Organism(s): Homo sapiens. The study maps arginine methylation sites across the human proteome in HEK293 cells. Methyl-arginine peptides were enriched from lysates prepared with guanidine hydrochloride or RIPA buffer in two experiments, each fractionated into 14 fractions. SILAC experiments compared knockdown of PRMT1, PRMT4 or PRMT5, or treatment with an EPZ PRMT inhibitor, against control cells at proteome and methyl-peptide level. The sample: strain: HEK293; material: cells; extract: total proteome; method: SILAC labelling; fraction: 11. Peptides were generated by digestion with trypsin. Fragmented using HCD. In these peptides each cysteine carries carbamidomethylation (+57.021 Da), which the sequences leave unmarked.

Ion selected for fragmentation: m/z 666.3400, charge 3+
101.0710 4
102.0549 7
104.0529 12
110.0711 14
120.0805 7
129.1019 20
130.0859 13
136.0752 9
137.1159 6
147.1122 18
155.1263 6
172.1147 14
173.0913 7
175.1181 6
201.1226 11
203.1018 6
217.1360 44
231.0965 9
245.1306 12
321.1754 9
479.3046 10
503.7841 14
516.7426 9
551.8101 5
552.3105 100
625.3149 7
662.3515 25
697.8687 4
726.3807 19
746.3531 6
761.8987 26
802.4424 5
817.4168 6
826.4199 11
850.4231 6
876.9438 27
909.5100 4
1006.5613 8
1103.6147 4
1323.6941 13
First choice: MLTEAGAPELQRHELSSK
Conf.: very likely
Mods: none
Mass error: -3.3 ppm
Matched intensity: 57%
Bonds covered: 8 of 17
Protein: ATP-dependent RNA helicase DDX51 (DDX51, Q8N8A6)
Organism: Homo sapiens
Observed mass: 1995.998 Da
Residues whose order the peaks leave open: M1-L2, P8-L15
Matched peaks:
147.1122,y1
321.1754,y3
1323.6941,y11
662.3515,y11 2+
697.8687,y12 2+
726.3807,y13 2+
761.8987,y14 2+
826.4199,y15 2+
876.9438,y16 2+
245.1306,b2
129.1019,y1-H2O
130.0859,y1-NH3
817.4168,y15-H2O 2+
217.1360,a2
201.1226,internal-LS
203.1018,internal-TE-CO
231.0965,internal-TE
101.0710,Q immonium
102.0549,E immonium
104.0529,M immonium
110.0711,H immonium